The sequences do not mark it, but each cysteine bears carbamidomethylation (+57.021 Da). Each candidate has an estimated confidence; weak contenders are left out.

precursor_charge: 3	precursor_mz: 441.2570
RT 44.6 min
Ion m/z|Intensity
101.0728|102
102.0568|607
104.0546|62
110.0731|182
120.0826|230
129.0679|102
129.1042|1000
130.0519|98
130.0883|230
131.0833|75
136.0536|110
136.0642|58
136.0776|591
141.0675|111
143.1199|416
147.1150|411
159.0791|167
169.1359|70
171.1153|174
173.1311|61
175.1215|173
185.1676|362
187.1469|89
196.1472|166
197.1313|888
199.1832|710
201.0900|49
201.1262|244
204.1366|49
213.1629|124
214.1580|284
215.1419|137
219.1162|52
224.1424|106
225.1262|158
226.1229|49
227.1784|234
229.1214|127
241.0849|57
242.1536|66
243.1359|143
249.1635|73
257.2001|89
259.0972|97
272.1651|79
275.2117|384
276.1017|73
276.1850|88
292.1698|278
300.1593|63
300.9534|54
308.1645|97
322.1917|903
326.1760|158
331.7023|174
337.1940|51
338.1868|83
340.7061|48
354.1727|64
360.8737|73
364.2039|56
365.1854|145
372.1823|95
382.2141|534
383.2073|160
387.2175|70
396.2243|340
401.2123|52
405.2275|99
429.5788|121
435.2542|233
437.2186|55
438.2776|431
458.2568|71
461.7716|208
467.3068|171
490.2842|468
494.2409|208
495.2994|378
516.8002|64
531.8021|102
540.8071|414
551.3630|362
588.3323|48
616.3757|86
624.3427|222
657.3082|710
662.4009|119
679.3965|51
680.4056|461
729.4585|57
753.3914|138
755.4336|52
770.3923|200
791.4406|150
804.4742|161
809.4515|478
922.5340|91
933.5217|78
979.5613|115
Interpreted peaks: 129.1042 [y1-H2O], 197.1313 [int LT-H2O], 102.0568 [imm(E)], 136.0776 [imm(Y)], 382.2141 [b4-H2O], 809.4515 [y6], 490.2842 [y8²⁺], 680.4056 [y5], 438.2776 [y3], 143.1199 [int GL-CO], 540.8071 [y9²⁺], 147.1150 [y1], 275.2117 [y2], 495.2994 [b5-H2O], 551.3630 [y4], 396.2243 [y6-H2O²⁺], 214.1580 [a2], 292.1698 [int YK], 435.2542 [precursor-H2O³⁺], 130.0883 [y1-NH3], 624.3427 [b6-H2O], 461.7716 [y7²⁺], 171.1153 [int GL], 331.7023 [y5-H2O²⁺], 159.0791 [int TG], 326.1760 [b3-NH3], 225.1262 [b2-NH3], 791.4406 [y6-H2O], 243.1359 [int LE], 753.3914 [b7-H2O], 215.1419 [int LT], 662.4009 [y5-H2O], 979.5613 [y8], 141.0675 [int TG-H2O], 224.1424 [b2-H2O], 101.0728 [a1], 531.8021 [y9-H2O²⁺], 405.2275 [y6²⁺], 259.0972 [int EE], 372.1823 [int LEE], 922.5340 [y7], 257.2001 [y2-H2O], 187.1469 [int LT-CO], 276.1850 [y4²⁺], 272.1651 [int LTG], 131.0833 [int TG-CO], 360.8737 [y9³⁺], 242.1536 [b2], 354.1727 [int LEE-H2O], 300.1593 [int GLE], 241.0849 [int EE-H2O], 588.3323 [b10²⁺], 340.7061 [y5²⁺]
Suggested sequence: QLTGLEELYKK
Reliability: 99%
Calculated mass: 1320.7289 Da; Mass error: +15.3 ppm; Share of listed intensity explained: 64%; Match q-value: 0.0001; Order taken from the database: Q1-L2

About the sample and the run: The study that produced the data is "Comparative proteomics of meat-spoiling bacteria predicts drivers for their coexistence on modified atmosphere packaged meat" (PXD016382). Sample details: material: bacterial cells; medium: meat simulation medium; time: exponential growth phase. Proteolytic enzyme: trypsin. Spectra were recorded on Q Exactive HF-X using HCD fragmentation.